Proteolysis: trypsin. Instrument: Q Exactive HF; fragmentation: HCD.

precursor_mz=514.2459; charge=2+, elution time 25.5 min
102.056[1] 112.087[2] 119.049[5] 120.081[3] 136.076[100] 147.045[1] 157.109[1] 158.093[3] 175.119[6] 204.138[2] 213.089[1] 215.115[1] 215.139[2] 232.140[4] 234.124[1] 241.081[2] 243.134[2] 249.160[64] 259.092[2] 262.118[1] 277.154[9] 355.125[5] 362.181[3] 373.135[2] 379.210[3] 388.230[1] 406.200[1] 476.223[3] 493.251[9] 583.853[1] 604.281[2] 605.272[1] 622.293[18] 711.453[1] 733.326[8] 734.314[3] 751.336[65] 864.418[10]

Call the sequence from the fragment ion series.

For precursor m/z 514.2459 and charge 2+: neutral mass 1026.477 Da.

y series from the C-terminal end, starting value H2O + H+ (19.018):
y1 175.119: +156.101 = R
y2 232.140: +57.021 = G
y3 379.210: +147.070 = F
y4 493.251: +114.041 = N
y5 622.293: +129.042 = E
y6 751.336: +129.043 = E
y7 864.418: +113.082 = L/I
Gap from the last y ion to MH+: 163.07 = Y

b ladder as read from the N-terminus, with a proton (1.007) as the base:
b2 277.154: +276.147 = a gap (could be L/I + Y, in either order)
b3 406.200: +129.046 = E

The matched peptide is YIEENFGR, calculated mass 1026.477 Da. The ladders do not distinguish L from I.

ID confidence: secure, 99%
Peak annotations: {"102.056": "immonium E", "112.087": "immonium R-NH3", "120.081": "immonium F", "136.076": "immonium Y", "157.109": "y1-H2O", "158.093": "y1-NH3", "175.119": "y1", "215.115": "y2-NH3", "215.139": "int. IE-CO", "232.140": "y2", "234.124": "int. NF-CO", "241.081": "int. EE-H2O", "243.134": "int. IE", "249.160": "a2", "259.092": "int. EE", "262.118": "int. NF", "277.154": "b2", "355.125": "int. EEN-H2O", "362.181": "y3-NH3", "373.135": "int. EEN", "379.210": "y3", "406.200": "b3", "476.223": "y4-NH3", "493.251": "y4", "604.281": "y5-H2O", "605.272": "y5-NH3", "622.293": "y5", "733.326": "y6-H2O", "734.314": "y6-NH3", "751.336": "y6", "864.418": "y7"}